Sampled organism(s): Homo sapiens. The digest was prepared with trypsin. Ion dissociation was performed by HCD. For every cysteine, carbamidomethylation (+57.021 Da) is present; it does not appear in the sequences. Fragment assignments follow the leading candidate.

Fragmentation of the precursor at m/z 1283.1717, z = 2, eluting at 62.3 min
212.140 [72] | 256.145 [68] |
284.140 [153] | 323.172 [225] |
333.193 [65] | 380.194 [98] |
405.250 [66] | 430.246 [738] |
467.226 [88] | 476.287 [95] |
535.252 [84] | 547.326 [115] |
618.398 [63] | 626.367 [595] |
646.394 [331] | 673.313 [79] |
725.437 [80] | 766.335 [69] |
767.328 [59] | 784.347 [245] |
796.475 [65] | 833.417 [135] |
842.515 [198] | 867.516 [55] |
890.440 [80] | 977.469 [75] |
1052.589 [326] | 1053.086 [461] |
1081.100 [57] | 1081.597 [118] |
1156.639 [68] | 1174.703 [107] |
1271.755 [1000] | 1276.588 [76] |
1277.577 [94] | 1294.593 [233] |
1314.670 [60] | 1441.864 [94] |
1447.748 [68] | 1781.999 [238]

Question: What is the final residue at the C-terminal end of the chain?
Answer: Lysine, symbol K.

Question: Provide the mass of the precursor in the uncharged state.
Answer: 2564.329 Da = 2 × (m/z − 1.00728).

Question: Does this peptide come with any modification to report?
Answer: No, there is none to report.

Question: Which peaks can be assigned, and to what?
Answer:
y2 +WK 333.193
y3 +P 430.246
y5 +PV 626.367
y6 +V 725.437
y7 +A 796.475
y8 +A 867.516
y11 +PPL 1174.703
y12 +P 1271.755
y14 +GL 1441.864
y17 +PDQ 1781.999
y20++ +PPQ 1052.589
y21++ +G 1081.100
b7 784.347
b12 1294.593
b7-H2O 766.335
b7-NH3 767.328
b12-H2O 1276.588
b12-NH3 1277.577
internal-PW-CO 256.145
internal-PW 284.140
internal-PPQ 323.172
internal-GPPQ 380.194
internal-LPPP 405.250
internal-PPPLA 476.287
internal-PPQPD 535.252
internal-PPPLAA 547.326
y20++ isotope 1053.086
y21++ isotope 1081.597

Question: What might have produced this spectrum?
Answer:
1. MWSGPPQPDQGLPPPLAAVPVPWK [99%]

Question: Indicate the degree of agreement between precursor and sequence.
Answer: Theoretical m/z = 1283.1698, thus error = +1.5 ppm.

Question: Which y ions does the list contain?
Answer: y2, y3, y5, y6, y7, y8, y11, y12, y14, y17, y20 and y21.

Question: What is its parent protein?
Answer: Guanine nucleotide exchange factor for Rab-3A (RAB3IL1, Q8TBN0), residues 1 to 24.

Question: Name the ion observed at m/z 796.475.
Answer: The peak at m/z 796.475 comes from y7, that is, the last 7 residues (AVPVPWK), charge 1+.